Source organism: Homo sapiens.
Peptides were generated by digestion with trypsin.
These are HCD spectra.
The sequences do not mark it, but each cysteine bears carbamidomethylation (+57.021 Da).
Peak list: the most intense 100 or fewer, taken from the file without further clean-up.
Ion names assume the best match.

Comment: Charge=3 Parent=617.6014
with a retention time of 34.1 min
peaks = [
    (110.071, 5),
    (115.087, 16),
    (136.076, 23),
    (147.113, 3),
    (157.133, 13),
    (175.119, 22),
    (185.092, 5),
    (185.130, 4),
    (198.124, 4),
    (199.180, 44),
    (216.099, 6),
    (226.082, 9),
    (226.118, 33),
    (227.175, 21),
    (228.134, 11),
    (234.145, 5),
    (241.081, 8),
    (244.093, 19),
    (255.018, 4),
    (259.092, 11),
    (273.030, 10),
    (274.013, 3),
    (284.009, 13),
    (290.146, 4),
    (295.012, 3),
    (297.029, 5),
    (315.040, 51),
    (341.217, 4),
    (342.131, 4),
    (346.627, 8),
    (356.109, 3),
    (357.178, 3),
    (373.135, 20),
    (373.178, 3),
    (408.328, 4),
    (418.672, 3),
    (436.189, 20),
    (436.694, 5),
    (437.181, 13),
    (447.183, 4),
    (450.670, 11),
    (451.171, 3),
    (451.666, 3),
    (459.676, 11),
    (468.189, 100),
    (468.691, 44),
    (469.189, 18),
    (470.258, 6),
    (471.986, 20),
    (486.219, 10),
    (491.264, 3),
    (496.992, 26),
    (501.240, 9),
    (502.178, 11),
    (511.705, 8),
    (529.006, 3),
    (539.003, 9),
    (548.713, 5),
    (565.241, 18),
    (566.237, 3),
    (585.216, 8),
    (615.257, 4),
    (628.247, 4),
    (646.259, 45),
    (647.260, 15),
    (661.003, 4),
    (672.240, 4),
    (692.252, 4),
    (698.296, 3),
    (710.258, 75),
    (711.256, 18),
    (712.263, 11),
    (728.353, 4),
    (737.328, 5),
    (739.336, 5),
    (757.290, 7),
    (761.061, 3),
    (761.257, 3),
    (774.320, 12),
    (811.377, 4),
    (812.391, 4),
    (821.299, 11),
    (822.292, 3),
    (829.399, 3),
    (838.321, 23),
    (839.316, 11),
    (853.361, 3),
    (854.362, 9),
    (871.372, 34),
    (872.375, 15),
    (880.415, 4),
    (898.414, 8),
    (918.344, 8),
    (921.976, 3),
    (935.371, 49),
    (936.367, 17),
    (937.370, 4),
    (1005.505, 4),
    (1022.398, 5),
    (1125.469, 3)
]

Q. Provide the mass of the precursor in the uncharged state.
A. In daltons, 1849.782, from (m/z − 1.00728) × 3.

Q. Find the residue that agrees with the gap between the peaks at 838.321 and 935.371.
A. With a residue mass of 97.053, proline (P) matches the gap of 97.050.

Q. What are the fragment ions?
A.
175.119	y1
290.146	y2
710.258	y5
838.321	y6
935.371	y7
468.189	y7++
1022.398	y8
511.705	y8++
227.175	b2
341.217	b3
470.258	b4
728.353	b6
829.399	b7
692.252	y5-H2O
346.627	y5-H2O++
821.299	y6-NH3
918.344	y7-NH3
459.676	y7-NH3++
811.377	b7-H2O
898.414	b8-H2O
199.180	a2
357.178	internal LNE
373.135	internal NEE
486.219	internal LNEE
502.178	internal NEEE
761.257	internal PQCQ(deam)MD
468.691	y7++ 13C
469.189	y7++ 13C2
711.256	y5 13C
712.263	y5 13C2
936.367	y7 13C
937.370	y7 13C2

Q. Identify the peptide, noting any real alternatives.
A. ILNEEETSPQCQ(deam)MDR
Posterior probability: 99%

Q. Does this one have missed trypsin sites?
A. Missed cleavages: none.